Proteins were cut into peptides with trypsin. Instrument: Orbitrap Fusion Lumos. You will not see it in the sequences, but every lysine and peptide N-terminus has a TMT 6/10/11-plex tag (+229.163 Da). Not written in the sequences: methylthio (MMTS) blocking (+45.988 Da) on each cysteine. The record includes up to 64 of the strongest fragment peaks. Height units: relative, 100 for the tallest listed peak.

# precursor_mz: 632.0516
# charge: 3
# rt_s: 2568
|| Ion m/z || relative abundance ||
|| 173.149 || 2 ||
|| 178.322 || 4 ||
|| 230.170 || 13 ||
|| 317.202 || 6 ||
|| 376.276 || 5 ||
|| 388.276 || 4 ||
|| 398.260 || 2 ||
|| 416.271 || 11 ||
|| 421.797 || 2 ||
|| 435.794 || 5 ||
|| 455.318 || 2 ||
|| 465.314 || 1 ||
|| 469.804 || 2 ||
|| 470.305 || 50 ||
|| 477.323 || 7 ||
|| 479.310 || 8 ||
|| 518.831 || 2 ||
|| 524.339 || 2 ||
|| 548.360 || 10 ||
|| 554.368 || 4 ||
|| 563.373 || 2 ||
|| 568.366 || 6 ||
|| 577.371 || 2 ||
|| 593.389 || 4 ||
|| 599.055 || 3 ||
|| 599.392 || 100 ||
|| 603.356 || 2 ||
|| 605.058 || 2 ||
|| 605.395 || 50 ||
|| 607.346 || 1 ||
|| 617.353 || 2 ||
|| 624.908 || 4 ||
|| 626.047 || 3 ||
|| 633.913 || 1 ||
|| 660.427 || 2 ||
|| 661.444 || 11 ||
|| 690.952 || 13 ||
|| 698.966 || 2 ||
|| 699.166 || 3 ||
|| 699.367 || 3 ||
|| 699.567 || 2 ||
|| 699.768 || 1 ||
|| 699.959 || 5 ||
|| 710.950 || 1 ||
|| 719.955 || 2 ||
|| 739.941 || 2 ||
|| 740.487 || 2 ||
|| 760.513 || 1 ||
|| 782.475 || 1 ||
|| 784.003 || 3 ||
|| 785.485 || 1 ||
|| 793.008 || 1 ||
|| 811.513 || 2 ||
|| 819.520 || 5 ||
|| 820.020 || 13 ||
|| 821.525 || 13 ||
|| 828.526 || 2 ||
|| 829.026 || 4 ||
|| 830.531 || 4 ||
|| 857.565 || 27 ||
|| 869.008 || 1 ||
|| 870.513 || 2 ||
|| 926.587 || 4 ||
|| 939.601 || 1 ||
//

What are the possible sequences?
SVPKS(+79.97)PVLATK, very high, 99%

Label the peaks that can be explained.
{"tag ion": 230.170, "b1": 317.202, "y1": 376.276, "a2": 388.276, "b2-H2O": 398.260, "b2": 416.271, "b4(2+)": 435.794, "PK internal": 455.318, "b5-H3PO4(2+)": 470.305, "y2": 477.323, "b6-H3PO4(2+)": 518.831, "y3": 548.360, "b7-H3PO4(2+)": 568.366, "precursor-H3PO4(3+)": 599.392, "b7(2+)": 617.353, "b8-H3PO4(2+)": 624.908, "precursor-H2O(3+)": 626.047, "b9-H3PO4(2+)": 660.427, "y4": 661.444, "y9-H3PO4(2+)": 690.952, "b10-H3PO4(2+)": 710.950, "y9(2+)": 739.941, "y10-H3PO4(2+)": 740.487, "y5": 760.513, "y6": 857.565, "y7-H3PO4": 926.587, "b5-H3PO4": 939.601}